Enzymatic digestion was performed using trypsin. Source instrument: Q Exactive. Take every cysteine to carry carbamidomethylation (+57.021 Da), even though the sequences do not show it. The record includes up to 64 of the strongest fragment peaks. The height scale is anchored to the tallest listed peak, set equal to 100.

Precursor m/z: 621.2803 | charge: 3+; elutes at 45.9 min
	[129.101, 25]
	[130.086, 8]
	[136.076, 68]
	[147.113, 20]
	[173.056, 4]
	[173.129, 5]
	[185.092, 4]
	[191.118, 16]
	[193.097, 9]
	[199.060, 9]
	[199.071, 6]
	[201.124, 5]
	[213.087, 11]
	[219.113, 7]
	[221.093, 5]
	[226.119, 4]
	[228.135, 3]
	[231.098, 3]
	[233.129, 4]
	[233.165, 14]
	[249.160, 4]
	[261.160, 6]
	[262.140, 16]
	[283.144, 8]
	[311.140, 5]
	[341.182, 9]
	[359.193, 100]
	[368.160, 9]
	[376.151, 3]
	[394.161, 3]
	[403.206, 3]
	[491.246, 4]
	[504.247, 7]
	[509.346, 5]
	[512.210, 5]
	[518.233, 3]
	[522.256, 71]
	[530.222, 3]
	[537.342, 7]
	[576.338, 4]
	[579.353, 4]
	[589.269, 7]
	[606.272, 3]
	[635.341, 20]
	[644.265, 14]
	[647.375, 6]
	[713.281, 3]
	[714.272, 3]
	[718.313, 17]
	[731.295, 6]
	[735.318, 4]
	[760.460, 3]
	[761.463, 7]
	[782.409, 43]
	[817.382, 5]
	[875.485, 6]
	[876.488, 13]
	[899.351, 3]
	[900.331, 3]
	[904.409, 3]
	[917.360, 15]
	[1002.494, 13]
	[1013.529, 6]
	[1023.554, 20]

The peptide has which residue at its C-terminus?
It is lysine (K).

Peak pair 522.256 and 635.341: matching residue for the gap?
The spacing of 113.085 matches leucine or isoleucine (L/I), whose residue mass is 113.084.

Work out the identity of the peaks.
  147.113 y1 +K
  262.140 y2 +D
  359.193 y3 +P
  522.256 y4 +Y
  635.341 y5 +I
  782.409 y6 +F
  1002.494 y8 +GY
  173.056 b2 +DG
  530.222 b5 +DKN
  644.265 b6 +N
  731.295 b7 +S
  917.360 b9 +EG
  129.101 y1-H2O
  130.086 y1-NH3
  341.182 y3-H2O
  504.247 y4-H2O
  512.210 b5-H2O
  713.281 b7-H2O
  714.272 b7-NH3
  899.351 b9-H2O
  900.331 b9-NH3
  185.092 internal PD-CO
  193.097 internal GY-CO
  213.087 internal PD
  221.093 internal GY
  233.165 internal FI-CO
  261.160 internal FI
  283.144 internal YF-CO
  311.140 internal YF
  368.160 internal GYF
  376.151 internal YPD
  136.076 immonium Y

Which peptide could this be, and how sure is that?
#1 DGDKNNSEGYFIYPDK	high